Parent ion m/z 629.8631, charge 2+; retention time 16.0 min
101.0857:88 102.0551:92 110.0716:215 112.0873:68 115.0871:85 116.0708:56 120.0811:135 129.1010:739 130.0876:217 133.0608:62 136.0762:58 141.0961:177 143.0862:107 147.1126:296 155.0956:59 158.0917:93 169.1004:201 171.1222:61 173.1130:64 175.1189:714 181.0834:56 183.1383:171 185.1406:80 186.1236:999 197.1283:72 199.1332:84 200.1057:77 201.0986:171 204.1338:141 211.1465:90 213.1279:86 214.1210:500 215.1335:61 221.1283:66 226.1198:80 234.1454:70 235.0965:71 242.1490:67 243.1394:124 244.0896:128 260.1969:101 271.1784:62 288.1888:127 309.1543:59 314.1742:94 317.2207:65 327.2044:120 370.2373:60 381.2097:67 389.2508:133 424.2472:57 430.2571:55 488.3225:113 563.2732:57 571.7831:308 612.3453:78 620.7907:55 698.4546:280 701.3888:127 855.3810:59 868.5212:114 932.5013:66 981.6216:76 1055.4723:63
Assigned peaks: y1-H2O = 129.1010, y1-NH3 = 130.0876, y1 = 147.1126, a2 = 186.1236, b2 = 214.1210, b3 = 327.2044, y3 = 389.2508, y4 = 488.3225, y6 = 698.4546
Suggested sequence: NVLSM[Oxidation]PIVNKK (confidence 0.99)
Mods: oxidation on M5
Chemical formula: C55H99N15O16S
Calculated monoisotopic mass: 1257.7115 Da
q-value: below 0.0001
Measured neutral mass: 1257.712 Da
Order not shown by the fragments: N1-V2, S4-M5, P6-I7, N9-K10

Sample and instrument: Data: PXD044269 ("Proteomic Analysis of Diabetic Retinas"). The sample was obtained from Mus musculus. The sample: strain: C57BL/6J; material: retina; extract: global proteome (no glycan enrichment). Protease for the digest: trypsin. For these measurements the instrument was LTQ Orbitrap Velos.